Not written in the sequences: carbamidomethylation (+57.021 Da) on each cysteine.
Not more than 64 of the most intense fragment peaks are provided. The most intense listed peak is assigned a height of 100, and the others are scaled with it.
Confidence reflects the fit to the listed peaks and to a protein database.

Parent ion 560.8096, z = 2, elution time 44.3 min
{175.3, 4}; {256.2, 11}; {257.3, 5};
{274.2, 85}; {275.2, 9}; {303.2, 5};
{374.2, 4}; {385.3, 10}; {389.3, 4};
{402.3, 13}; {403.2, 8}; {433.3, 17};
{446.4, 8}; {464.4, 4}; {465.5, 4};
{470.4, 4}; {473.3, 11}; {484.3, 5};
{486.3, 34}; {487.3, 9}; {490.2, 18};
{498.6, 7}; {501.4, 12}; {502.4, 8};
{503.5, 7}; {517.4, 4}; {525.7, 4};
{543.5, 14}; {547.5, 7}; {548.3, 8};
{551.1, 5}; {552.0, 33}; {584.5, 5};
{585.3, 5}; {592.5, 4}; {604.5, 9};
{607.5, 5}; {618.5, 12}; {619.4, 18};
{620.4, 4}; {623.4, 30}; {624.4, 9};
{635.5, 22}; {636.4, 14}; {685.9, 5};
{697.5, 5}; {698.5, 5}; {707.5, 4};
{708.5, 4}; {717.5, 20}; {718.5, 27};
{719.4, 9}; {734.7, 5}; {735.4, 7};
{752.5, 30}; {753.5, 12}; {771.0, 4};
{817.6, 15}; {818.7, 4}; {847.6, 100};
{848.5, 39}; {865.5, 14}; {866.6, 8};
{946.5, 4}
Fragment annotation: 175.3 is y1, 274.2 is y2, 389.3 is y3, 486.3 is y4, 623.4 is y5, 752.5 is y6, 865.5 is y7, 433.3 is y7 2+, 490.2 is y8 2+, 256.2 is b3, 635.5 is b6, 847.6 is b8, 946.5 is b9, 735.4 is y6-NH3, 552.0 is p-H2O 2+, 487.3 is y4 M+1, 624.4 is y5 M+1, 753.5 is y6 M+1, 848.5 is b8 M+1, 866.6 is y7 M+1
Hits: {"AAIIEHPDVR": "99%"}
Monoisotopic mass: 1119.6037 Da
Explained intensity: 58%
Source protein: Acyl-CoA dehydrogenase (MXAN_4671, Q1D3D6)
Protein positions: 345-354
Organism: Myxococcus xanthus
Order not shown by the fragments: none

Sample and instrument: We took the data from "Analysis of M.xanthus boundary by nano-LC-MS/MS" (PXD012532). Source organism: Myxococcus xanthus DK 1622. Proteomics of Myxococcus xanthus colony boundaries formed between wild-type DK1622 and the incompatible immunity mutant ΔMXAN_0049 on agar plates. Cells from the boundary zone are compared with cells from non-boundary interaction zones (DK1622 against DK1622 and ΔMXAN_0049 against ΔMXAN_0049), with three biological replicates each. Proteolysis was carried out with trypsin. Instrument: LTQ Orbitrap Velos, CID. Fragments were measured at unit resolution, so match them within 0.5 m/z.